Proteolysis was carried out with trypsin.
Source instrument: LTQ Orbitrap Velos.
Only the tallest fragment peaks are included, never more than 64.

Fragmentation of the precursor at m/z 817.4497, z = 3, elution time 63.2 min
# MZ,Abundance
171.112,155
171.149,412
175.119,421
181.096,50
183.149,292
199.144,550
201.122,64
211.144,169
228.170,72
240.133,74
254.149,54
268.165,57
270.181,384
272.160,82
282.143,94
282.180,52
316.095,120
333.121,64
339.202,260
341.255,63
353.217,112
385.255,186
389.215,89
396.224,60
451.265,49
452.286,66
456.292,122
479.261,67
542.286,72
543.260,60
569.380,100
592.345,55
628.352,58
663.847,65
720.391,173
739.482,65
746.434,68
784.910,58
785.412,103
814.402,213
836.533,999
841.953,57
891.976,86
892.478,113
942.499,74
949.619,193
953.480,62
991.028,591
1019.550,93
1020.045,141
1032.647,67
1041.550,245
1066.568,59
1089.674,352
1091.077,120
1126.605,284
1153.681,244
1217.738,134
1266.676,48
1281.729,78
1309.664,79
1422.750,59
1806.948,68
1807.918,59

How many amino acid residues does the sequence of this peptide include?
Number of residues: 22.

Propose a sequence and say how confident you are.
VVAVTPTTLELGWLRPQAEVDR (0.99)

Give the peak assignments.
171.112 -> internal VA, 171.149 -> a2+, 175.119 -> y1+, 199.144 -> b2+, 201.122 -> internal VT, 254.149 -> internal AVT-H2O, 270.181 -> b3+, 272.160 -> internal AVT, 389.215 -> y3+, 452.286 -> b5-H2O+, 663.847 -> y11++, 720.391 -> y12++, 784.910 -> y13++, 785.412 -> y13++ isotope, 814.402 -> y7+, 891.976 -> y15++, 892.478 -> y15++ isotope, 942.499 -> y16++, 953.480 -> y8-NH3+, 991.028 -> y17++, 1041.550 -> y18++, 1066.568 -> y9-NH3+, 1091.077 -> y19++, 1126.605 -> y20++, 1309.664 -> y11-NH3+, 1422.750 -> y12-NH3+
Probably co-isolated: AAPLQGM[+15.9949]LPGLLAPLR (2+, m/z 817.48): 240.133 -> b3+, 353.217 -> b4+, 385.255 -> y3+, 456.292 -> y4+, 569.380 -> y5+, 739.482 -> y7+, 836.533 -> y8+, 949.619 -> y9+, 1281.729 -> y12+